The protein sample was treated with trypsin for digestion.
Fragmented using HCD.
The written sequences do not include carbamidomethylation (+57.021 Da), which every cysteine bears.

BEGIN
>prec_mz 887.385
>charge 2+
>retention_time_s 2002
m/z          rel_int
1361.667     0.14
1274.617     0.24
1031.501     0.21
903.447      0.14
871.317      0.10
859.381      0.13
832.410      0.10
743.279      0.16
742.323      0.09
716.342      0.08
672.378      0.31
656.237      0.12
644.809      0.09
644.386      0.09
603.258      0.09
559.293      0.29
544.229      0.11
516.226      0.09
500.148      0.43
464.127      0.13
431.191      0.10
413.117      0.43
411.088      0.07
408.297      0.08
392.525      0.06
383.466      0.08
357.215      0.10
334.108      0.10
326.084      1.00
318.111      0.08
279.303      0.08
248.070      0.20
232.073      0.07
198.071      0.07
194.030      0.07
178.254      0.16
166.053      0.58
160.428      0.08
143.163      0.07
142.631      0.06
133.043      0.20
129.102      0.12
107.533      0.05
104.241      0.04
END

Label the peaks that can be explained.
166.053: y1 +M(ox)
326.084: y2 +C
413.117: y3 +S
500.148: y4 +S
656.237: y6 +GV
743.279: y7 +S
871.317: y9 +GA
357.215: b3 +IKD
559.293: b5 +AM
672.378: b6 +I
832.410: b7 +C
903.447: b8 +A
1031.501: b10 +GA
1274.617: b13 +SGV
1361.667: b14 +S
716.342: b15-NH3++
644.386: a6
248.070: internal SC
318.111: internal DAM
133.043: imm C(cam)

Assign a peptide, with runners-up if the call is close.
IKDAMICAGASGVSSCM(ox) 0.99

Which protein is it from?
Chymotrypsinogen A (P00766, Bos taurus), residues 176 to 192 (other genes whose proteins hold it: 1).